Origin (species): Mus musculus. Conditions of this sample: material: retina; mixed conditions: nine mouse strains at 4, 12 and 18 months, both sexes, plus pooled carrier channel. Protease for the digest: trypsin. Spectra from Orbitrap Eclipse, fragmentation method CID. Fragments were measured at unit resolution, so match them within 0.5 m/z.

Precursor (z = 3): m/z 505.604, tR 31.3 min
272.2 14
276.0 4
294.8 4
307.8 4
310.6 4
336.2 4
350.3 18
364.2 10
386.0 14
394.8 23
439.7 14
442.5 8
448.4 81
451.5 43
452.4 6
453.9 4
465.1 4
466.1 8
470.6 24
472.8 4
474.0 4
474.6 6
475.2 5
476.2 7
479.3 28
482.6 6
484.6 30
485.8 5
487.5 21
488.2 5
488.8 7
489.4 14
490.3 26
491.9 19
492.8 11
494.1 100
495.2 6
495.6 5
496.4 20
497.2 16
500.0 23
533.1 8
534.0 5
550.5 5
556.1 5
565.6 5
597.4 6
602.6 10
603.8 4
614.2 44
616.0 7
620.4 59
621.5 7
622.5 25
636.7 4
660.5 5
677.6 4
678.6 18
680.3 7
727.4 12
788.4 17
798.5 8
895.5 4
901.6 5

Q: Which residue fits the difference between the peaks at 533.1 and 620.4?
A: It works out to 87.3, which fits serine (S) (residue mass 87.0).

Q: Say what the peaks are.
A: y2 (272.2); y5 (614.2); y6 (727.4); y6^2 (364.2); y7 (798.5); y8 (895.5); y9^2 (491.9); b2 (476.2); b3 (533.1); b4 (620.4); b6 (788.4); b6^2 (394.8); b7 (901.6); b7^2 (451.5); b10^2 (622.5); b7-H2O^2 (442.5); b6-H2O^2 or y3 (386.0); y8^2 or a2 (448.4); b4 iso1 (621.5)

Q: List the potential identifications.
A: (+304.21)-NGGSPALNNNPR
Assignment confidence: secure, 99%